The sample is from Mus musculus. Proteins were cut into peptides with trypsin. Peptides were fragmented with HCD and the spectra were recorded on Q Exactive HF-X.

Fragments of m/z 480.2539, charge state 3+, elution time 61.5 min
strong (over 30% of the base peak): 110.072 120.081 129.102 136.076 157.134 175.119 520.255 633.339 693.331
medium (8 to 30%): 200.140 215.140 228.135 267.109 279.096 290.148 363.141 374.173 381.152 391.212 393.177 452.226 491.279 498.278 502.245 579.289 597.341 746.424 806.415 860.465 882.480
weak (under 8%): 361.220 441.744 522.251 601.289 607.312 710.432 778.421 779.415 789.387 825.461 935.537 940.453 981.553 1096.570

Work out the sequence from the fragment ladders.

The precursor at m/z 480.2539 with charge 3+ has a neutral mass of 1437.740 Da.

Reading the y ions from the C-terminus, with water plus a proton (19.018) as the start:
y1 175.119: +156.101 = R
y3 391.212: +216.093 = a gap that fits C + L/I, or D + T, or E + S (order open)
y4 520.255: +129.043 = E
y5 633.339: +113.084 = L/I
y6 746.424: +113.085 = L/I
y7 860.465: +114.041 = N
MH+ - last y ion: 578.28 = a gap (residues unknown)

Reading from the N-terminal end, the b series starts at a proton (1.007):
b2 267.109: +266.102 = a gap that fits E + H (order open)
b3 381.152: +114.043 = N
b5 579.289: +198.137 = possibly V + V
b6 693.331: +114.042 = N
b7 806.415: +113.084 = L/I

Result: {266.102}N{198.137}NLLE{216.093}R, incomplete where a mass is shown. Mass does not tell L from I, so L stands for either.

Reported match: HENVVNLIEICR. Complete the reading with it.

- HE: calculated 266.102, observed 266.102
- VV: calculated 198.137, observed 198.137
- IC: calculated 216.093, observed 216.093
Its calculated mass is 1437.740 Da, and the precursor gives 1437.740.

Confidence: 99%
Fragment ions: {"110.07": "H immonium", "175.12": "y1", "200.14": "internal-NL-28", "228.14": "internal-NL", "267.11": "b2", "290.15": "b5^2+", "363.14": "b3-18", "381.15": "b3", "391.21": "y3", "502.25": "y4-18", "520.26": "y4", "579.29": "b5", "633.34": "y5", "693.33": "b6", "746.42": "y6", "778.42": "a7", "789.39": "b7-17", "806.42": "b7", "860.47": "y7"}